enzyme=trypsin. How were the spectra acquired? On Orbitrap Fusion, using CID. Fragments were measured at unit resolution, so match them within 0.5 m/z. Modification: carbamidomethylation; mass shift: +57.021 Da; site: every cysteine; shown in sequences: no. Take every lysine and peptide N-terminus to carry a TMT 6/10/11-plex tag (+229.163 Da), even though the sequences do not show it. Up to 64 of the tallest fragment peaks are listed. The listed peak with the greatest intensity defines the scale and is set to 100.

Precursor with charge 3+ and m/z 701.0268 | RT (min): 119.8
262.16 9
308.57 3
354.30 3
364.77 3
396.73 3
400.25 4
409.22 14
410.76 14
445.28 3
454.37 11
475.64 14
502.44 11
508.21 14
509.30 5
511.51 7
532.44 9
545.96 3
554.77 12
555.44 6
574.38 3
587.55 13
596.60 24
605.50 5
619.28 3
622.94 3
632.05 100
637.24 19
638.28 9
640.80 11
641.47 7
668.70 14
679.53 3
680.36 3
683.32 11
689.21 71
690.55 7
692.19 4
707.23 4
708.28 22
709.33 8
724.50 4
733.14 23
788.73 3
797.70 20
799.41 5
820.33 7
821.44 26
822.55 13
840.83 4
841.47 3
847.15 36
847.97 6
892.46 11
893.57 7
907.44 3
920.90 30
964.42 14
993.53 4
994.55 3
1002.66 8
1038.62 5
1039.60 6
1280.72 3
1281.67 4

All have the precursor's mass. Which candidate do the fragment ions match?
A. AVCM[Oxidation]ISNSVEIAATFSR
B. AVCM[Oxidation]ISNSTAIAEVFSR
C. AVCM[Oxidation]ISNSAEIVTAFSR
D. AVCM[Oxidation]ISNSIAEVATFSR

B fits best. Matches among the b and y ions: 9 for A, 17 for B, 11 for C and 10 for D.

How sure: very strong, 99%
Fragment matches:
- 632.05: b10-H2O^2
- 689.21: b4-H2O or y13-H2O^2
- 847.15: b14^2
- 920.90: b15^2
- 821.44: y7
- 733.14: b12^2
- 708.28: y6
- 797.70: b13^2
- 637.24: y5
- 508.21: y4
- 964.42: b16^2
- 409.22: y3
- 410.76: b5^2
- 822.55: y7 iso1
- 554.77: b8^2
- 640.80: b10^2
- 454.37: b6^2
- 892.46: y8
- 262.16: y2
- 638.28: y5 iso1
- 709.33: y6 iso1
- 820.33: b5
- 641.47: y12^2
- 893.57: y8 iso1
- 605.50: b9^2
- 509.30: y4 iso1
- 1281.67: y12
- 993.53: y9
- 400.25: b2
- 707.23: b4
- 1280.72: b10
- 994.55: y9 iso1
- 907.44: b6
- 619.28: y5-H2O